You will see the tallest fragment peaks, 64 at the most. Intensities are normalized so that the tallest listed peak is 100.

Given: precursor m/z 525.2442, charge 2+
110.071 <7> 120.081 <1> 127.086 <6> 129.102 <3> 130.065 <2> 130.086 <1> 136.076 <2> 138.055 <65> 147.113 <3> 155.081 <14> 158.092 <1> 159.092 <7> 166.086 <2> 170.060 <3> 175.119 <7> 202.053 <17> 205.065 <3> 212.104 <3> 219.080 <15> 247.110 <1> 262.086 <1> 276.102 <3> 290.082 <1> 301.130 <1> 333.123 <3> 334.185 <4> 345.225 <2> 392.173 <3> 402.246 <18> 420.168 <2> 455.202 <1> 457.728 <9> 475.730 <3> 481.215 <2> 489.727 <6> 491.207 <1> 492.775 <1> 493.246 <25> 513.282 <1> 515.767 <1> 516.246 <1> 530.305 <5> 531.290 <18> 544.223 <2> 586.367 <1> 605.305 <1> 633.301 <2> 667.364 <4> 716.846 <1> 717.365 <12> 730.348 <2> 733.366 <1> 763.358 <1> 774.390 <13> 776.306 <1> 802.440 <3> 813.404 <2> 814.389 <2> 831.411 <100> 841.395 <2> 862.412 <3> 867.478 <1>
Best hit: AM[Oxidation]GGWEGGIR
How sure: 99%
Could also be: none close
PTMs: oxidation on M2
Formula: C44H68N14O14S
Intensity explained: 62%
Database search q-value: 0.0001
Observed mass: 1048.474 Da
Stretches of unproven order: G8-I9
Annotation:
110.071 <7>(?) 120.081 <1>(?) 127.086 <6>(?) 129.102 <3>(?) 130.065 <2>(?) 130.086 <1>(?) 136.076 <2>(?) 138.055 <65>(?) 147.113 <3>(?) 155.081 <14>(b2-CH4SO) 158.092 <1>(y1-NH3) 159.092 <7>(immonium W) 166.086 <2>(?) 170.060 <3>(?) 175.119 <7>(y1) 202.053 <17>(?) 205.065 <3>(internal M[Oxidation]G) 212.104 <3>(b3-CH4SO) 219.080 <15>(b2) 247.110 <1>(?) 262.086 <1>(internal M[Oxidation]GG) 276.102 <3>(b3) 290.082 <1>(?) 301.130 <1>(internal GGW) 333.123 <3>(b4) 334.185 <4>(?) 345.225 <2>(y3) 392.173 <3>(?) 402.246 <18>(y4) 420.168 <2>(?) 455.202 <1>(b5-CH4SO) 457.728 <9>(y9-CH4SO 2+) 475.730 <3>(?) 481.215 <2>(y9-NH3 2+) 489.727 <6>(y9 2+) 491.207 <1>(?) 492.775 <1>(?) 493.246 <25>(p-CH4SO 2+) 513.282 <1>(y5-H2O) 515.767 <1>(?) 516.246 <1>(?) 530.305 <5>(?) 531.290 <18>(y5) 544.223 <2>(?) 586.367 <1>(?) 605.305 <1>(?) 633.301 <2>(?) 667.364 <4>(?) 716.846 <1>(?) 717.365 <12>(y6) 730.348 <2>(?) 733.366 <1>(?) 763.358 <1>(?) 774.390 <13>(y7) 776.306 <1>(?) 802.440 <3>(?) 813.404 <2>(y8-H2O) 814.389 <2>(y8-NH3) 831.411 <100>(y8) 841.395 <2>(?) 862.412 <3>(?) 867.478 <1>(?)

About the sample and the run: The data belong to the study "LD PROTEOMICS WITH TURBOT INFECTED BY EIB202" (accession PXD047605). The biological source of the sample is Scophthalmus maximus. Experimental condition: material: liver lipid droplets; time: 48 hours post-injection; treatment: PBS injection (control). The protease here was trypsin. MS2 spectra: HCD, acquired on Q Exactive HF.